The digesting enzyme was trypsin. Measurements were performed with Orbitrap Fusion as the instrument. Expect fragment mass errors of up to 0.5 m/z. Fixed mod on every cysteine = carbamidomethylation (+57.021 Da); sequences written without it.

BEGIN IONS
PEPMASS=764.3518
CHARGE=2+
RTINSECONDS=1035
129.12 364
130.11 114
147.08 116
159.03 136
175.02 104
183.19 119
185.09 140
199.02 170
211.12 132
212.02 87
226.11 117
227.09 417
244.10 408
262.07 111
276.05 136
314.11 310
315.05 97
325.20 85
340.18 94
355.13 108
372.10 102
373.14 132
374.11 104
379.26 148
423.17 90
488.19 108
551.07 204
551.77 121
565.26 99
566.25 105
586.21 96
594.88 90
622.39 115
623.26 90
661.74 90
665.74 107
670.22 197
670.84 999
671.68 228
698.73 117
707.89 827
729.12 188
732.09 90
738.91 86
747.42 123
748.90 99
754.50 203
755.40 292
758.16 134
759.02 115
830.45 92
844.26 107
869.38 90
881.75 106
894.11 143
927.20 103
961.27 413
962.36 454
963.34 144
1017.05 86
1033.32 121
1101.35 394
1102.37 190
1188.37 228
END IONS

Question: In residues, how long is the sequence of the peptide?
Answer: Peptide length = 13 residues.

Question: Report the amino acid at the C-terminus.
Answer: Lysine, i.e. K.

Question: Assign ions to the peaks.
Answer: 147.08 -> y1+, 244.10 -> y2+, 373.14 -> y3+, 488.19 -> y4+, 729.12 -> y6+, 844.26 -> y7+, 1101.35 -> y9+, 1188.37 -> y10+, 594.88 -> y10++, 707.89 -> y12++, 211.12 -> b2+, 340.18 -> b3+, 927.20 -> b8+, 129.12 -> y1-H2O+, 226.11 -> y2-H2O+, 227.09 -> y2-NH3+, 355.13 -> y3-H2O+, 183.19 -> a2+, 755.40 -> parent-H2O++, 1102.37 -> y9+ isotope

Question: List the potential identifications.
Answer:
1) IPESPCDQIDEPK | 0.99

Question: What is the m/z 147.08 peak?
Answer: What appears at m/z 147.08 is y1+, namely the last residue (K), charge 1+.